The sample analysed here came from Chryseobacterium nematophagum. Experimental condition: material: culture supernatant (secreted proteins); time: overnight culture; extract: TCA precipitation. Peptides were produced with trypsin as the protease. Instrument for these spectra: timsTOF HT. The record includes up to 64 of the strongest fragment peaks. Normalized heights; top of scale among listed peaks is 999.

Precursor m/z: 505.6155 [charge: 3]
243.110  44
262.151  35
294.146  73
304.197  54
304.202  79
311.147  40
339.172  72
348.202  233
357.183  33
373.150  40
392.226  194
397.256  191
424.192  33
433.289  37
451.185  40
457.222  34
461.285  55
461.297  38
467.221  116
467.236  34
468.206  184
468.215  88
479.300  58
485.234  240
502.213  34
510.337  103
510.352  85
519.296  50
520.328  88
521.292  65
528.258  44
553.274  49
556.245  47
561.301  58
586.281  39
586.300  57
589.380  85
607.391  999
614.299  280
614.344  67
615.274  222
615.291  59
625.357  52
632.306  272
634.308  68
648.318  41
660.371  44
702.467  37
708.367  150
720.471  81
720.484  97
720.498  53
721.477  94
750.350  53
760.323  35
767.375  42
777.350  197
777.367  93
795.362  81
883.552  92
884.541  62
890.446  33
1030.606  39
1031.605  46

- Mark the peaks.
  397.256 (y3) | 510.337 (y4) | 607.391 (y5) | 304.202 (y5 2+) | 720.471 (y6) | 883.552 (y7) | 1030.606 (y8) | 243.110 (b2) | 485.234 (b4) | 632.306 (b5) | 795.362 (b6) | 339.172 (b3-NH3) | 467.221 (b4-H2O) | 468.206 (b4-NH3) | 614.299 (b5-H2O) | 615.274 (b5-NH3) | 777.350 (b6-H2O) | 890.446 (b7-H2O) | 767.375 (a6) | 348.202 (int PLH) | 461.285 (int LPLH) | 1031.605 (y8 13C)

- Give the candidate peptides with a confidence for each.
  QNLEFYLPLHLK
Certainty: very high, 99%

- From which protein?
  Aminopeptidase (D1632_16650, A0A3M7L8Z8), residues 267 to 278; it is shared, with other genes numbering 1.